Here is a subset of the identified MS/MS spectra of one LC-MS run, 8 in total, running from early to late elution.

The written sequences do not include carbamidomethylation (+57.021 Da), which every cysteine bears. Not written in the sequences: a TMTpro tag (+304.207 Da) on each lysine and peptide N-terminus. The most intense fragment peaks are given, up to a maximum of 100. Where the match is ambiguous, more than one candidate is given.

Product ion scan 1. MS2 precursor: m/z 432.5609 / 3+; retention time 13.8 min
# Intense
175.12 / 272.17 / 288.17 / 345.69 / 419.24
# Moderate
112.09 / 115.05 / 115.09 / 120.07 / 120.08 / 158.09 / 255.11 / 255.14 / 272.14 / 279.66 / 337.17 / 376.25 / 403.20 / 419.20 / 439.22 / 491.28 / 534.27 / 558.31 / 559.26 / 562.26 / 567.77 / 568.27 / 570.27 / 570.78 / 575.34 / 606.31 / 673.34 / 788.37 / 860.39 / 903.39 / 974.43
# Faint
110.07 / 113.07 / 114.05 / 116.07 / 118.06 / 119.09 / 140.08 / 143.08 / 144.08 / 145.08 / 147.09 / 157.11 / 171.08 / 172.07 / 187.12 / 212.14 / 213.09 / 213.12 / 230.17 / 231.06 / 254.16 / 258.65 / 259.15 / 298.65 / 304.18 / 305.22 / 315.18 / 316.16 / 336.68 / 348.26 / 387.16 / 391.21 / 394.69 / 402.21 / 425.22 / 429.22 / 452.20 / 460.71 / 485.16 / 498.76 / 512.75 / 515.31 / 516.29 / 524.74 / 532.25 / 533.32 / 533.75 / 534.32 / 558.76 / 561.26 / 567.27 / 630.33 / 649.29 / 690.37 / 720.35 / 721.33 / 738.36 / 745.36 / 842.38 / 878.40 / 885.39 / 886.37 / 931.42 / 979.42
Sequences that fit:
- ADDDRFPR | 0.99
Molecular formula: C49[13C]7H87N15[15N]2O18
Theoretical neutral mass: 1294.6591 Da
Share of listed intensity explained: 67%
Bonds covered: 7 of 7
From protein: Eukaryotic translation initiation factor 3 subunit A (EIF3A, Q14152)
Organism: Homo sapiens
Measured neutral mass: 1294.661 Da
Fragment ions: 112.09 is immonium R-17; 120.08 is immonium F; 157.11 is y_1-18; 158.09 is y_1-17; 175.12 is y_1; 231.06 is int DD; 254.16 is y_2-18; 255.14 is y_2-17; 272.14 is int DR; 272.17 is y_2; 279.66 is y_4-17^2; 288.17 is y_4^2; 304.18 is int RF; 305.22 is tag ion; 336.68 is y_5-18^2; 337.17 is y_5-17^2; 345.69 is y_5^2; 348.26 is a_1; 376.25 is b_1; 387.16 is int DDR; 394.69 is y_6-17^2; 402.21 is y_3-17; 403.20 is y_6^2; 419.20 is int DRF; 419.24 is y_3; 439.22 is b_5^2; 452.20 is y_7-17^2; 460.71 is y_7^2; 491.28 is b_2; 512.75 is b_6^2; 558.31 is y_4-17; 575.34 is y_4; 606.31 is b_3; 673.34 is y_5-17; 690.37 is y_5; 721.33 is b_4; 788.37 is y_6-17; 903.39 is y_7-17

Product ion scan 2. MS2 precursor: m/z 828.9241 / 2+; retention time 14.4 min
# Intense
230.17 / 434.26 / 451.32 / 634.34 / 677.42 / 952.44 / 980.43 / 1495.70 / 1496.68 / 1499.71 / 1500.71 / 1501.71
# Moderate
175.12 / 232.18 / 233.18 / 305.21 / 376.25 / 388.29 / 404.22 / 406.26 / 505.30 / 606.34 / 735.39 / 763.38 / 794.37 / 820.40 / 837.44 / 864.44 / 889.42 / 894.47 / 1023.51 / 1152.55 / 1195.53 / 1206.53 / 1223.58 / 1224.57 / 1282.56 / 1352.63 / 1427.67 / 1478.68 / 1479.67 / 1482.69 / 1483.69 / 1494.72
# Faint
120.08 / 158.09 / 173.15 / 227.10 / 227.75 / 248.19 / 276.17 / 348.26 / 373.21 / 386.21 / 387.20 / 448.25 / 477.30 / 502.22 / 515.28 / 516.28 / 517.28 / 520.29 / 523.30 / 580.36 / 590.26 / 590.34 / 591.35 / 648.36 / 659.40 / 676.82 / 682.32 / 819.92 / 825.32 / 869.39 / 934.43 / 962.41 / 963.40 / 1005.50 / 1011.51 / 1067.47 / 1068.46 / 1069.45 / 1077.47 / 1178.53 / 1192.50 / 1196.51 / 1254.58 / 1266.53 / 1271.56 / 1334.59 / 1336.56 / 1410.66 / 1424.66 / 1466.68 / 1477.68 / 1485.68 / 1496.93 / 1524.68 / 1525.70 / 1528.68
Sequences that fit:
- EAEEGCPEK | 0.99
Molecular formula: C57[13C]14H115N13[15N]4O25S
Theoretical neutral mass: 1655.8322 Da
Share of listed intensity explained: 49%
Bonds covered: 8 of 8
From protein: 17S U2 SnRNP complex component HTATSF1 (HTATSF1, O43719)
Organism: Homo sapiens
Measured neutral mass: 1655.834 Da
Fragment ions: 227.10 is int PE; 305.21 is tag ion; 406.26 is a_1; 434.26 is b_1; 451.32 is y_1; 477.30 is a_2; 505.30 is b_2; 580.36 is y_2; 606.34 is a_3; 634.34 is b_3; 659.40 is y_3-18; 677.42 is y_3; 735.39 is a_4; 763.38 is b_4; 819.92 is p-18^2; 820.40 is b_5; 837.44 is y_4; 894.47 is y_5; 952.44 is a_6; 962.41 is b_6-18; 980.43 is b_6; 1005.50 is y_6-18; 1023.51 is y_6; 1152.55 is y_7; 1178.53 is a_8; 1206.53 is b_8; 1223.58 is y_8

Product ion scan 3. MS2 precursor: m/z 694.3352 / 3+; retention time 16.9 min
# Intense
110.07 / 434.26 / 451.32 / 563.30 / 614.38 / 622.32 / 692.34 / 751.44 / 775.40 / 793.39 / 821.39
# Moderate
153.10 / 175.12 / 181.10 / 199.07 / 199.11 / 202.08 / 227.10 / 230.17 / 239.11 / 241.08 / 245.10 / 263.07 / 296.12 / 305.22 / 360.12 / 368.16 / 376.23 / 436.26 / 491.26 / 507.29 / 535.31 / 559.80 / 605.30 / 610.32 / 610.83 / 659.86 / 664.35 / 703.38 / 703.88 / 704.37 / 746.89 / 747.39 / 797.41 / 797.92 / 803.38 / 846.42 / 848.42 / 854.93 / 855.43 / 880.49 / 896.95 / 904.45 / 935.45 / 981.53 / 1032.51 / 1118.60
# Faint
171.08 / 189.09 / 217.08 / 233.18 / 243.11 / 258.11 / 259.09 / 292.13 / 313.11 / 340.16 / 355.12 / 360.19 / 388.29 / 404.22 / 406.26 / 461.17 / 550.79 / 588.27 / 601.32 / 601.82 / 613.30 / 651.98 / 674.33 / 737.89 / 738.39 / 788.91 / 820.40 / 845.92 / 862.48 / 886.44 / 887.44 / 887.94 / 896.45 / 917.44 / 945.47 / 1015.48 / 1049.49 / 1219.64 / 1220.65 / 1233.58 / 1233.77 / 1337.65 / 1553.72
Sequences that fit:
- MADPESNQEAVNSSAAR | 0.99
Molecular formula: C77[13C]7H138N24[15N]2O33S
Theoretical neutral mass: 2079.9816 Da
Share of listed intensity explained: 23%
Bonds covered: 13 of 16
From protein: E3 ubiquitin-protein ligase TRIP12 (TRIP12, Q14669)
Organism: Homo sapiens
Measured neutral mass: 2079.984 Da
Fragment ions: 175.12 is y_1; 305.22 is tag ion; 404.22 is y_4; 436.26 is b_1; 491.26 is y_5; 507.29 is b_2; 588.27 is y_6-17; 605.30 is y_6; 622.32 is b_3; 704.37 is y_7; 775.40 is y_8; 848.42 is b_5; 886.44 is y_9-18; 887.44 is y_9-18 13C; 904.45 is y_9; 917.44 is b_6-18; 935.45 is b_6; 1015.48 is y_10-17; 1032.51 is y_10; 1049.49 is b_7; 1233.58 is y_12

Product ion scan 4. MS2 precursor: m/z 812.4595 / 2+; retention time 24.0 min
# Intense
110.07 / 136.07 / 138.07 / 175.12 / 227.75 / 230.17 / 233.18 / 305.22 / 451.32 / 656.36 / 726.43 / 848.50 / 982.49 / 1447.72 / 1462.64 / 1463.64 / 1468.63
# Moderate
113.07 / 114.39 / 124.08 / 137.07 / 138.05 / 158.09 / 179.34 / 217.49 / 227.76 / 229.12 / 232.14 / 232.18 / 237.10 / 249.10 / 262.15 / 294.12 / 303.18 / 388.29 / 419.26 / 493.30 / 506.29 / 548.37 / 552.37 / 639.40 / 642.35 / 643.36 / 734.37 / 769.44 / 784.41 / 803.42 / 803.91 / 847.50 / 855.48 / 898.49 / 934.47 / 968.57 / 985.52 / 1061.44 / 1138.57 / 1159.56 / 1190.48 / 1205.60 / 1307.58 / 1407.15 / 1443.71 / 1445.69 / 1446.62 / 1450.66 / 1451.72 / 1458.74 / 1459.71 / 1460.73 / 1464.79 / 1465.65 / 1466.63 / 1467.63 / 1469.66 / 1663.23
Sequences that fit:
- STYIESSTK | 0.99
Molecular formula: C59[13C]14H120N12[15N]4O24
Theoretical neutral mass: 1622.9012 Da
Share of listed intensity explained: 19%
Bonds covered: 7 of 8
From protein: Putative lipid scramblase CLPTM1 (CLPTM1, O96005)
Organism: Homo sapiens
Measured neutral mass: 1622.904 Da
Fragment ions: 305.22 is tag ion; 451.32 is y_1; 493.30 is b_2; 552.37 is y_2; 639.40 is y_3; 656.36 is b_3; 726.43 is y_4; 769.44 is b_4; 855.48 is y_5; 898.49 is b_5; 968.57 is y_6; 985.52 is b_6

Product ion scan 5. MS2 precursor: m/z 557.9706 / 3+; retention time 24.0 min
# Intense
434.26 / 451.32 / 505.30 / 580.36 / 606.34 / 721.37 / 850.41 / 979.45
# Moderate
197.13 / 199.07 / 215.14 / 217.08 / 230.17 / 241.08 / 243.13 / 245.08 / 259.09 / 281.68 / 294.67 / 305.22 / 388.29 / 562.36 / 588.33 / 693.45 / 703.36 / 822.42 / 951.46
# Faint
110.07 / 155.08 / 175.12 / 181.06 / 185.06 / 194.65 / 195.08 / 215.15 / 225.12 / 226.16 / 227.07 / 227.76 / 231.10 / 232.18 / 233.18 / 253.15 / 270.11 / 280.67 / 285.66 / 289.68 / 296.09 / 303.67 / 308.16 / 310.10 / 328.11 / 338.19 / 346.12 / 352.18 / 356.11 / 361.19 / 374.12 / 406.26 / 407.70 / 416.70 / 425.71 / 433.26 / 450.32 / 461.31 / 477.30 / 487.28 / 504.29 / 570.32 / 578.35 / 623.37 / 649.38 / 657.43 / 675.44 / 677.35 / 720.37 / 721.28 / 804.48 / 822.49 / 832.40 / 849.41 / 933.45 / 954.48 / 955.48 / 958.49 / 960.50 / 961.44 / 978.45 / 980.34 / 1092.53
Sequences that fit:
- EATDEELEK | 0.99
Molecular formula: C59[13C]14H120N12[15N]4O27
Theoretical neutral mass: 1670.8860 Da
Share of listed intensity explained: 88%
Bonds covered: 8 of 8
From protein: Cullin-4B (CUL4B, Q13620)
Organism: Homo sapiens
Measured neutral mass: 1670.890 Da
Fragment ions: 199.07 is int TD-18; 215.14 is int EL-28; 217.08 is int TD; 225.12 is int EL-18; 226.16 is y_1^2; 227.07 is int DE-18; 231.10 is int EE-28; 241.08 is int EE-18; 243.13 is int EL; 245.08 is int DE; 259.09 is int EE; 281.68 is y_2-18^2; 305.22 is tag ion; 328.11 is int TDE-18; 346.12 is int TDE; 356.11 is int DEE-18; 374.12 is int DEE; 406.26 is a_1; 434.26 is b_1; 451.32 is y_1; 477.30 is a_2; 487.28 is b_2-18; 505.30 is b_2; 562.36 is y_2-18; 578.35 is a_3; 580.36 is y_2; 588.33 is b_3-18; 606.34 is b_3; 675.44 is y_3-18; 693.45 is y_3; 703.36 is b_4-18; 721.37 is b_4; 804.48 is y_4-18; 822.42 is a_5; 822.49 is y_4; 832.40 is b_5-18; 850.41 is b_5; 951.46 is a_6; 961.44 is b_6-18; 979.45 is b_6; 1092.53 is b_7

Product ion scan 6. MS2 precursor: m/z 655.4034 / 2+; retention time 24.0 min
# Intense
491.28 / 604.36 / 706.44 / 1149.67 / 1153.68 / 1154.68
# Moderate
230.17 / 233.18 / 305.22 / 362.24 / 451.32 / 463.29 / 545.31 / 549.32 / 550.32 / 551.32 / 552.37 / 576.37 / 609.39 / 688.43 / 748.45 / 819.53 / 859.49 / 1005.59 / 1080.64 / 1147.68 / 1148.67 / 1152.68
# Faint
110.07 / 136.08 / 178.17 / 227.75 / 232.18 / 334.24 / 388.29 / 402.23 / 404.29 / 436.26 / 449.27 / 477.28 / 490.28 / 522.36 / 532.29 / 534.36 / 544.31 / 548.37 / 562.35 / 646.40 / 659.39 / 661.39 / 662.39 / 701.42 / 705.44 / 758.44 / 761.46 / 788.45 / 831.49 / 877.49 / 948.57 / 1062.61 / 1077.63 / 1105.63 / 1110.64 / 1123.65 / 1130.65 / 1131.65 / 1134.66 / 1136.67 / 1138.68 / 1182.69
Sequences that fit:
- GELPGTK | 0.99
Molecular formula: C46[13C]14H102N10[15N]4O17
Theoretical neutral mass: 1308.7898 Da
Share of listed intensity explained: 53%
Bonds covered: 6 of 6
From protein: Prolyl 4-hydroxylase subunit alpha-2 (P4HA2, O15460)
Organism: Homo sapiens
Measured neutral mass: 1308.792 Da
Fragment ions: 305.22 is tag ion; 334.24 is a_1; 362.24 is b_1; 451.32 is y_1; 463.29 is a_2; 491.28 is b_2; 534.36 is y_2-18; 552.37 is y_2; 576.37 is a_3; 604.36 is b_3; 609.39 is y_3; 646.40 is p-18^2; 688.43 is y_4-18; 701.42 is b_4; 706.44 is y_4; 758.44 is b_5; 819.53 is y_5; 831.49 is a_6; 859.49 is b_6; 948.57 is y_6

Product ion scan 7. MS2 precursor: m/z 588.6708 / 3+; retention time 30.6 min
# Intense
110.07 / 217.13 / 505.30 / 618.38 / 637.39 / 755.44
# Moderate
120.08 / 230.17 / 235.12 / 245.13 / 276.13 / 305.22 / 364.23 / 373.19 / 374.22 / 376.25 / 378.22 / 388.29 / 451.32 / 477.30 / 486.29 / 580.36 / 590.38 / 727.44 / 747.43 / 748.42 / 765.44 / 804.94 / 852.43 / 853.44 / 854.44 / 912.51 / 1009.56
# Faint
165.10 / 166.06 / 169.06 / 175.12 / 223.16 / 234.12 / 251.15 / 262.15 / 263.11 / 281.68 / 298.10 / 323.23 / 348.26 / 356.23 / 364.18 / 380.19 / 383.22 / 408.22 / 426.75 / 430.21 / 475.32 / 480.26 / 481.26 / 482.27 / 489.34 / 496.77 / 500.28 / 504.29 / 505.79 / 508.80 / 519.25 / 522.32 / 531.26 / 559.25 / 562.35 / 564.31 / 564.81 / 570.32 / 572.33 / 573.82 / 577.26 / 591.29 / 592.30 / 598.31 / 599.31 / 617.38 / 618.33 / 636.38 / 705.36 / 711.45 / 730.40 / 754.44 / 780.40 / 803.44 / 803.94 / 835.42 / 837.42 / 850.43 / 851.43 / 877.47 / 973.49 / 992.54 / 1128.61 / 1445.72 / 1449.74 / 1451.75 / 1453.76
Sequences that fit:
- AEIHPFQGEK | 0.99
Molecular formula: C68[13C]14H128N16[15N]4O22
Theoretical neutral mass: 1762.9863 Da
Share of listed intensity explained: 81%
Bonds covered: 9 of 9
From protein: Protein MGARP (MGARP, Q8TDB4)
Organism: Homo sapiens
Measured neutral mass: 1762.991 Da
Fragment ions: 110.07 is immonium H; 120.08 is immonium F; 217.13 is int PF-28; 223.16 is int IH-28; 235.12 is int HP; 245.13 is int PF; 251.15 is int IH; 276.13 is int FQ; 281.68 is y_2-18^2; 305.22 is tag ion; 348.26 is a_1; 373.19 is int PFQ; 374.22 is y_4-18^2; 376.25 is b_1; 378.22 is b_4^2; 380.19 is int EIH; 383.22 is y_4^2; 426.75 is b_5^2; 430.21 is int PFQG; 451.32 is y_1; 477.30 is a_2; 496.77 is y_6-17^2; 500.28 is b_6^2; 505.30 is b_2; 559.25 is int PFQGE; 562.35 is y_2-18; 564.31 is b_7^2; 564.81 is y_7-18^2; 573.82 is y_7^2; 580.36 is y_2; 590.38 is a_3; 618.38 is b_3; 637.39 is y_3; 727.44 is a_4; 747.43 is y_4-18; 748.42 is y_4-17; 755.44 is b_4; 765.44 is y_4; 912.51 is y_5; 992.54 is y_6-17; 1009.56 is y_6; 1128.61 is y_7-18

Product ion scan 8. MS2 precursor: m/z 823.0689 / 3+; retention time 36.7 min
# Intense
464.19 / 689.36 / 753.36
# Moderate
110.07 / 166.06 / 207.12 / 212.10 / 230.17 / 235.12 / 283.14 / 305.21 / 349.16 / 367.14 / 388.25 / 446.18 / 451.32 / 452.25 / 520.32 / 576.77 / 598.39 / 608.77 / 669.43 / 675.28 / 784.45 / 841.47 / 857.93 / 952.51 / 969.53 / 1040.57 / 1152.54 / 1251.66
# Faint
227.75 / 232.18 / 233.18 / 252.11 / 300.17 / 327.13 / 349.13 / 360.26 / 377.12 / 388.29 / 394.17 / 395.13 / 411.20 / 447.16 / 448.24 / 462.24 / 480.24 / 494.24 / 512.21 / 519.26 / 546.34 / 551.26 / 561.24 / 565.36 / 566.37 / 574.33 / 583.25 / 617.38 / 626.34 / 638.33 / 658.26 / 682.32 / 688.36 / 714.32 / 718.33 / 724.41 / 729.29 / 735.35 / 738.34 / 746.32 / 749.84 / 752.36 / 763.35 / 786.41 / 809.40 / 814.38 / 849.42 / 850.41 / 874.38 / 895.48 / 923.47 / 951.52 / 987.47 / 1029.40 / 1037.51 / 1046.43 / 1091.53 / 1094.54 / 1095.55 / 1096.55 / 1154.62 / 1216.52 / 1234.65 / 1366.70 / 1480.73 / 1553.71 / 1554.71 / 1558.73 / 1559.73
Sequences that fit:
- M(ox)WDPHNDPNAQGDAFK | 0.99
Molecular formula: C96[13C]14H161N25[15N]4O33S
Theoretical neutral mass: 2466.1883 Da
Share of listed intensity explained: 77%
Bonds covered: 15 of 15
From protein: U1 small nuclear ribonucleoprotein 70 kDa (SNRNP70, P08621)
Organism: Homo sapiens
Measured neutral mass: 2466.185 Da
Fragment ions: 110.07 is immonium H; 207.12 is int PH-28; 212.10 is int PN; 235.12 is int PH; 252.11 is int HN; 283.14 is int PNA; 305.21 is tag ion; 327.13 is int NDP; 349.16 is int PHN; 367.14 is int HND; 411.20 is int PNAQ; 451.32 is y_1; 452.25 is b_1; 464.19 is int DPHN; 494.24 is b_5^2; 551.26 is b_6^2; 561.24 is int PHNDP; 574.33 is b_2-64; 583.25 is int PNAQGD; 598.39 is y_2; 608.77 is b_7^2; 626.34 is y_9^2; 638.33 is b_2; 669.43 is y_3; 675.28 is int PHNDPN; 689.36 is b_3-64; 714.32 is b_9^2; 735.35 is b_3-18; 749.84 is b_10^2; 753.36 is b_3; 784.45 is y_4; 786.41 is b_4-64; 809.40 is y_12^2; 841.47 is y_5; 849.42 is y_13-17^2; 850.41 is b_4; 857.93 is y_13^2; 923.47 is b_5-64; 951.52 is y_6-18; 952.51 is y_6-17; 969.53 is y_6; 987.47 is b_5; 1037.51 is b_6-64; 1040.57 is y_7; 1152.54 is b_7-64; 1154.62 is y_8; 1251.66 is y_9; 1366.70 is y_10; 1480.73 is y_11

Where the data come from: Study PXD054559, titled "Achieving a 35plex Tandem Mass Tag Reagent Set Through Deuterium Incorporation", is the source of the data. In terms of species, the sample is from Homo sapiens. The sample: material: cells. Cleaved with trypsin. Which fragmentation method? HCD.